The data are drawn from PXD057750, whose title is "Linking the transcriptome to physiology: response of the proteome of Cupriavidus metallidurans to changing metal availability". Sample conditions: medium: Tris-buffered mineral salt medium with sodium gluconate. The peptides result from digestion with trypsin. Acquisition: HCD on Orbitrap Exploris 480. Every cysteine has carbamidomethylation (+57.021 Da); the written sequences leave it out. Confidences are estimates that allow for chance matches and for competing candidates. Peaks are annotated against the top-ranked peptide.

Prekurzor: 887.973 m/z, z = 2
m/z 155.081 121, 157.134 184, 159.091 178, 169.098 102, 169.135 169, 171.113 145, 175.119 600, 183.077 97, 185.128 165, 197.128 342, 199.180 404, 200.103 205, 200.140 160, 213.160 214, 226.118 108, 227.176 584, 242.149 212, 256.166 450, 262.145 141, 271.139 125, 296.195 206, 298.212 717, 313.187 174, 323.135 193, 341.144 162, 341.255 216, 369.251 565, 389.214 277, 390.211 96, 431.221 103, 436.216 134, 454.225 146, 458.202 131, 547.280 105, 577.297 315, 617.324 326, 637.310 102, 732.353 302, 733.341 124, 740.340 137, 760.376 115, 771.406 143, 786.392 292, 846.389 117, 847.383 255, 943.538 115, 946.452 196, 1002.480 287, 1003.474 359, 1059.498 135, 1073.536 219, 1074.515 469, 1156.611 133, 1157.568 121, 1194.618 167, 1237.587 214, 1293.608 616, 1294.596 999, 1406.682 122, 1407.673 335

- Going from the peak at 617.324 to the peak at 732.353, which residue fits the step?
  A residue mass of 115.027, that of aspartate (D), matches the observed gap of 115.029.

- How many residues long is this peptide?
  The peptide is 17 residues long.

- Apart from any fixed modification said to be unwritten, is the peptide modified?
  Negative.

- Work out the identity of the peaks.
  175.119 (y1); 199.180 (a2); 227.176 (b2); 242.149 (internal-AIG); 256.166 (internal-LAA); 271.139 (internal-GVN); 298.212 (b3); 313.187 (internal-AAIG); 341.255 (a4); 369.251 (b4); 389.214 (y3); 617.324 (y5); 732.353 (y6); 846.389 (y7); 1002.480 (y9); 1293.608 (y12); 1406.682 (y13)

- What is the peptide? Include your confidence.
  ILAAIGYAGVNDLDVDR
Assignment confidence: 0.99

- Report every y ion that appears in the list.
  y1, y3, y5, y6, y7, y9, y12 and y13.

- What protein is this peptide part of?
  Arginine biosynthesis bifunctional protein ArgJ (argJ, Q1LIN7), residues 325 to 341.

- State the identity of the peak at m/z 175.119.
  The ion observed at m/z 175.119 is y1. It represents the last residue (R), charge 1+.